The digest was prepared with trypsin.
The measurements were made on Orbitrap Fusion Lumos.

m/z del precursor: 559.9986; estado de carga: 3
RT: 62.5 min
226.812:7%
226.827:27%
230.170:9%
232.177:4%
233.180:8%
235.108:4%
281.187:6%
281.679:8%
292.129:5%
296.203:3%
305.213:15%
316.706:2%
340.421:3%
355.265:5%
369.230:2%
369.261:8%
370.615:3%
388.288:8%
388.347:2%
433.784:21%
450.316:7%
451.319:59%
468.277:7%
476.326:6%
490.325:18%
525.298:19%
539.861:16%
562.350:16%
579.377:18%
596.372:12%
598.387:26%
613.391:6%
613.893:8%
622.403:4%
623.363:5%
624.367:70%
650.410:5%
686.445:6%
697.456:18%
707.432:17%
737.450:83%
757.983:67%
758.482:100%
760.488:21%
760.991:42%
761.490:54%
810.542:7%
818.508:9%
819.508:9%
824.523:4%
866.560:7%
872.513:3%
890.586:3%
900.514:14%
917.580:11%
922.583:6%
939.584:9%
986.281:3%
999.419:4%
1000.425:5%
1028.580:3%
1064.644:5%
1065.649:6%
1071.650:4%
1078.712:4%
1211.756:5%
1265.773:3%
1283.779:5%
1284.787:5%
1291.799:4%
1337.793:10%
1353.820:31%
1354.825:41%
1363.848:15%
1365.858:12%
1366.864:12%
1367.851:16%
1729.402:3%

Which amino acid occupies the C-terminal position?
Lysine, i.e. K.

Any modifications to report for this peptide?
Yes, the peptide has a TMTpro tag on the N-terminus and a TMTpro tag on K10.

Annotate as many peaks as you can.
y(1)	451.32
y(2)	579.38
y(3)	650.41
y(4)	707.43
b(1)	468.28
b(2)	525.30
b(3)	624.37
b(4)	737.45
b(5)	900.51
b(7)	1028.58
y(2)-NH3	562.35
y(2)-NH3++	281.68
a(3)	596.37
a(5)	872.51
internal YAG	292.13
cleaved tag	305.21

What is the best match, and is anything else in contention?
[TMTpro]-YGVIYAGAQK[TMTpro] - almost certain

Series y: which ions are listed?
y1, y2, y3 and y4.

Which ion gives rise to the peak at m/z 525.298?
The peak at m/z 525.298 is the ion b(2), which here means the first 2 residues (YG), charge 1+.

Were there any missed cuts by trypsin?
None were missed.